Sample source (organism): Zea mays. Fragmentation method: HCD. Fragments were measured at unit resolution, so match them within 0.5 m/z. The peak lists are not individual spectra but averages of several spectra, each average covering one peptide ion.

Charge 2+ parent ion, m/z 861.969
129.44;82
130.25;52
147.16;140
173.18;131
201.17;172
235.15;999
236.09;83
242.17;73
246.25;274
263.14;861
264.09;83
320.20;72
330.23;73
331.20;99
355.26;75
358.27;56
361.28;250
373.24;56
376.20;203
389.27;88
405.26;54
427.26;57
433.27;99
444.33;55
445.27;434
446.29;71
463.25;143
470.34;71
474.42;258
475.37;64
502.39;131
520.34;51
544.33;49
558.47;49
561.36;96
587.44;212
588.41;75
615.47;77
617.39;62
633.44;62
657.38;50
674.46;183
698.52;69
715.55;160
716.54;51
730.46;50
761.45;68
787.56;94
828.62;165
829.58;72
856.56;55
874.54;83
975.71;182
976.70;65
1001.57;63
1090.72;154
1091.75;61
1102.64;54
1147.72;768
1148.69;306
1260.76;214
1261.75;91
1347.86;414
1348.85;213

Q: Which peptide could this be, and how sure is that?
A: DFISLGDFLQIIDVK
Estimated probability: 99%

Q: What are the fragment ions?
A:
- 147.16: y(1)
- 235.15: a(2)
- 246.25: y(2)
- 263.14: b(2)
- 358.27: b(3)-H2O
- 361.28: y(3)
- 376.20: b(3)
- 445.27: b(4)-H2O
- 463.25: b(4)
- 474.42: y(4)
- 475.37: y(4) iso1
- 558.47: b(5)-H2O
- 587.44: y(5)
- 588.41: y(5) iso1
- 615.47: b(6)-H2O
- 633.44: b(6)
- 674.46: y(12)²⁺
- 698.52: y(6)-NH3
- 715.55: y(6)
- 716.54: y(6) iso1
- 730.46: b(7)-H2O
- 828.62: y(7)
- 829.58: y(7) iso1
- 975.71: y(8)
- 976.70: y(8) iso1
- 1090.72: y(9)
- 1091.75: y(9) iso1
- 1147.72: y(10)
- 1148.69: y(10) iso1
- 1260.76: y(11)
- 1261.75: y(11) iso1
- 1347.86: y(12)
- 1348.85: y(12) iso1

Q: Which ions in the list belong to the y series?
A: y1, y2, y3, y4, y5, y6, y7, y8, y9, y10, y11 and y12.

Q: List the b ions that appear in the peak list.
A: b2, b3, b4 and b6.